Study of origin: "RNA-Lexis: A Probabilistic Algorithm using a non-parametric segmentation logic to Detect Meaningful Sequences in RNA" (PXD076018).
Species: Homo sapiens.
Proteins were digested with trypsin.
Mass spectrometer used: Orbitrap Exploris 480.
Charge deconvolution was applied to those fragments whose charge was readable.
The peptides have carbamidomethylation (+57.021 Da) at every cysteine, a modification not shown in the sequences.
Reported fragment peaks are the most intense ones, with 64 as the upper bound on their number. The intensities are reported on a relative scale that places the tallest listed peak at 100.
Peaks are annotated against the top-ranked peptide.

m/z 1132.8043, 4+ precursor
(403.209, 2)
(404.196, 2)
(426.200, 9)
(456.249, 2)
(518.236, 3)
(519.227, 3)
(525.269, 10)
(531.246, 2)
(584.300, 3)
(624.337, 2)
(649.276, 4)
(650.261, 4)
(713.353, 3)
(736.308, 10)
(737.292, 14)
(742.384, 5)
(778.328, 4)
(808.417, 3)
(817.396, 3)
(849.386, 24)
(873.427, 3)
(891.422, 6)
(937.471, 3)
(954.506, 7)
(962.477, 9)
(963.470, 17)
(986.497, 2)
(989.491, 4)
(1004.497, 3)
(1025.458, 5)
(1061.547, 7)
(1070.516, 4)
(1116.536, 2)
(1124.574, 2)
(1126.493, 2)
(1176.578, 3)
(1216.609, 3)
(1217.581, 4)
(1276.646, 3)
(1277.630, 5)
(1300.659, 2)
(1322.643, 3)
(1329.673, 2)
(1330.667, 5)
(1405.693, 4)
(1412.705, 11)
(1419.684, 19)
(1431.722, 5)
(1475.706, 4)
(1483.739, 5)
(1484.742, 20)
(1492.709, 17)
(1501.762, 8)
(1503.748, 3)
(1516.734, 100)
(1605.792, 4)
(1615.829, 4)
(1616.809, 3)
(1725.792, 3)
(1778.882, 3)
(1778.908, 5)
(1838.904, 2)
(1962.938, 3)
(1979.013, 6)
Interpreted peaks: 403.209 = y3 +NNR | 518.236 = y4 +D | 649.276 = y5 +M | 736.308 = y6 +S | 849.386 = y7 +L | 962.477 = y8 +I | 1061.547 = y9 +V | 1276.646 = y11 +TN | 1405.693 = y12 +E | 1492.709 = y13 +S | 1605.792 = y14 +I | 1962.938 = y17 +QTQ | 456.249 = b4 | 584.300 = b5 +Q | 713.353 = b6 +Q(deam) | 1070.516 = b9 +EID | 1217.581 = b10 +F | 1330.667 = b11 +L | 1431.722 = b12 +T | 1615.829 = b14 +AL | 1778.882 = b15 +Y | 1475.706 = y13-NH3 | 937.471 = b8-H2O | 1484.742 = b13-H2O
Shortlist:
1. LDNLQQ(deam)EIDFLTALYQAELSQMQTQISETNVILSMDNNR 75%
2. LDNLQ(deam)QEIDFLTALYQAELSQMQTQISETNVILSMDNNR 15%
3. LDN(deam)LQQEIDFLTALYQAELSQMQTQISETNVILSMDNNR 10%
The site of the modification is ambiguous.
From protein: Keratin, type II cytoskeletal 1 (KRT1, P04264)